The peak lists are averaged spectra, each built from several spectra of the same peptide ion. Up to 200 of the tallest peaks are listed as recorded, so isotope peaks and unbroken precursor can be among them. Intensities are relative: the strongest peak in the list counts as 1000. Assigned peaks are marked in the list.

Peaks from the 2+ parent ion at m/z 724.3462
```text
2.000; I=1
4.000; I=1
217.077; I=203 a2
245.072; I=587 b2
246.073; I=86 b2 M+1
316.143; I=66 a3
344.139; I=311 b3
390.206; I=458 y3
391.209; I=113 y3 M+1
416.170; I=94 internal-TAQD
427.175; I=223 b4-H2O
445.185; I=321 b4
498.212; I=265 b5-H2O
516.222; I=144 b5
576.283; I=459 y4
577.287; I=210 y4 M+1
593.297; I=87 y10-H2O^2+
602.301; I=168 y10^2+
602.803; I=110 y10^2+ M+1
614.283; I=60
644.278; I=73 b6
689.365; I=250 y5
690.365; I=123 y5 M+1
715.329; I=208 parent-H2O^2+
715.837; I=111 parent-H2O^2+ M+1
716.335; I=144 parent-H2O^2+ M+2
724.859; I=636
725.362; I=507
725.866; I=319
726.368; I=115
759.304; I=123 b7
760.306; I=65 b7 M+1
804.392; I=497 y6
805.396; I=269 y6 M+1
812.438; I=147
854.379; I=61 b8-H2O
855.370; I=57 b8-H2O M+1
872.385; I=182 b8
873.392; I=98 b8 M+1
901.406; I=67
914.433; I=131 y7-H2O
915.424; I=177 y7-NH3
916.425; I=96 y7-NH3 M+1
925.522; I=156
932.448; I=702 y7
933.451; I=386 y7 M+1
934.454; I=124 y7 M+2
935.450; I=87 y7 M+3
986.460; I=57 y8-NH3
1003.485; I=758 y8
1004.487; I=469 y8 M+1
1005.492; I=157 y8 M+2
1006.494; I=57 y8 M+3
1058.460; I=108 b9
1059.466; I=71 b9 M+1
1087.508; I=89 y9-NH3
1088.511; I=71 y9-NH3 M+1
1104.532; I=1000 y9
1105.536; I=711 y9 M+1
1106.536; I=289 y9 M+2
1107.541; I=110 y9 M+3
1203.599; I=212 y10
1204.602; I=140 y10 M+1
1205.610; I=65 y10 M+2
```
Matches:
1) DEVTAQDLWWGK 0.99
Formula: C66H94N16O21
Theoretical neutral mass: 1446.6779 Da
Bonds covered: 8 of 11
Protein match: Phosphoenolpyruvate carboxykinase (ATP) (Q9SLZ0)
Residues: 195-206
Protein's organism: Zea mays
Stretches of unproven order: D1-E2, W10-K12

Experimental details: The analysed material came from Zea mays. The spectra were recorded with CID fragmentation.